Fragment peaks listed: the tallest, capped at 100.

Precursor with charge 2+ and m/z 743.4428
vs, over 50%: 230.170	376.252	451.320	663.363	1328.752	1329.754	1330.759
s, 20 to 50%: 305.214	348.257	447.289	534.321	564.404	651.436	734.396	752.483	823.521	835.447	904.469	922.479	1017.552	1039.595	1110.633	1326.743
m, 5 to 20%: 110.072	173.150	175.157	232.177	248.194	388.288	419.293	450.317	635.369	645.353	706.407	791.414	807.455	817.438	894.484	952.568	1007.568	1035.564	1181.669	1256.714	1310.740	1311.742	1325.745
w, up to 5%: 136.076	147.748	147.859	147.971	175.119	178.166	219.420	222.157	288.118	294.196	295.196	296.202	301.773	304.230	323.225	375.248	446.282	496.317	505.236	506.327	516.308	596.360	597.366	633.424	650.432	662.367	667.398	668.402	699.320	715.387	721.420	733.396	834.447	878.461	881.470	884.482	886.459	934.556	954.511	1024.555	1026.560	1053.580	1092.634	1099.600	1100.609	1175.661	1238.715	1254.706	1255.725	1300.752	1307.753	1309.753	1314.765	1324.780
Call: [TMTpro]-AASEATSLK[TMTpro]
Match confidence: high, 99%
Matched intensity: 57%; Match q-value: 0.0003; Precursor neutral mass: 1484.871 Da
Interpreted peaks: internal-ASE (288.12); cleaved tag (305.21); a1 (348.26); b1 (376.25); a2 (419.29); b2 (447.29); y1 (451.32); a3 (506.33); b3-H2O (516.31); b3 (534.32); y2 (564.40); y3-H2O (633.42); a4 (635.37); b4-H2O (645.35); y3 (651.44); b4 (663.36); a5 (706.41); b5 (734.40); y4 (752.48); a6 (807.46); b6-H2O (817.44); y5 (823.52); b6 (835.45); a7 (894.48); b7-H2O (904.47); b7 (922.48); y6-H2O (934.56); y6 (952.57); a8 (1007.57); b8-H2O (1017.55); b8 (1035.56); y7 (1039.60); y8 (1110.63)

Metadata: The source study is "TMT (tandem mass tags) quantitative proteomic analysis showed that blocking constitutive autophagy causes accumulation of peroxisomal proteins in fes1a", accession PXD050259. The specimen is from Arabidopsis thaliana. Protein cleavage by trypsin. Acquired on Q Exactive HF with HCD.